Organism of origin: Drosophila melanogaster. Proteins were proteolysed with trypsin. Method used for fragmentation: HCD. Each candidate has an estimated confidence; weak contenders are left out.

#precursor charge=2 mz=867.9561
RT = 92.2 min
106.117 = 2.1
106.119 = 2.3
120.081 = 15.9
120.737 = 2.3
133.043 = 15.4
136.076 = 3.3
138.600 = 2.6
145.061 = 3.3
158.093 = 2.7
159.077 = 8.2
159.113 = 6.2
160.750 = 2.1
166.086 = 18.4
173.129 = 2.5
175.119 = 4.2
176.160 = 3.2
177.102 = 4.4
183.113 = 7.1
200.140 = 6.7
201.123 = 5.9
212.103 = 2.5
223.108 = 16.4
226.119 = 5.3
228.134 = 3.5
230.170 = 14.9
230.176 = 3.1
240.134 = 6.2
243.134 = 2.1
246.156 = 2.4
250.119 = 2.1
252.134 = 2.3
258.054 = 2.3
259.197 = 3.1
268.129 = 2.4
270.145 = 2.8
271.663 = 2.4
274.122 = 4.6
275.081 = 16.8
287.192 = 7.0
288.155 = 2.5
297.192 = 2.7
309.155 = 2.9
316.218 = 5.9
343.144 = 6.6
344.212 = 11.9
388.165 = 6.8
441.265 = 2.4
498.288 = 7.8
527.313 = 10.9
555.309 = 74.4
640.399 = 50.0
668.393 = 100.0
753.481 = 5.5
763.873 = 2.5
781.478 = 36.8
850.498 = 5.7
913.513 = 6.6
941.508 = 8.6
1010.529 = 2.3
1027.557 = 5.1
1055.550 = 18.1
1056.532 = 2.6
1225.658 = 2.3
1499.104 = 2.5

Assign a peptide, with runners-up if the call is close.
* [+229.1629]-GGPGGIIC[+57.0215]NIGSVTGF [99%]

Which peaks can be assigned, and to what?
166.086 = y1, 223.108 = y2, 287.192 = b1, 344.212 = b2, 441.265 = b3, 498.288 = b4, 555.309 = b5, 668.393 = b6, 781.478 = b7, 941.508 = b8, 1055.550 = b9, 1225.658 = b11, 259.197 = a1, 316.218 = a2, 527.313 = a5, 640.399 = a6, 753.481 = a7, 913.513 = a8, 1027.557 = a9, 145.061 = internal GS, 159.077 = internal TG, 173.129 = internal VT-CO, 183.113 = internal VT-H2O, 200.140 = internal NI-CO, 201.123 = internal VT, 212.103 = internal GPG, 228.134 = internal NI, 270.145 = internal SVT-H2O, 274.122 = internal IC[+57.0215], 275.081 = internal C[+57.0215]N, 288.155 = internal SVT, 388.165 = internal IC[+57.0215]N, 120.081 = immonium F, 133.043 = immonium C(cam), 230.170 = tag ion

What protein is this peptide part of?
Alcohol dehydrogenase (Adh, P00334), residues 129 to 144 (other genes whose proteins hold it: 1).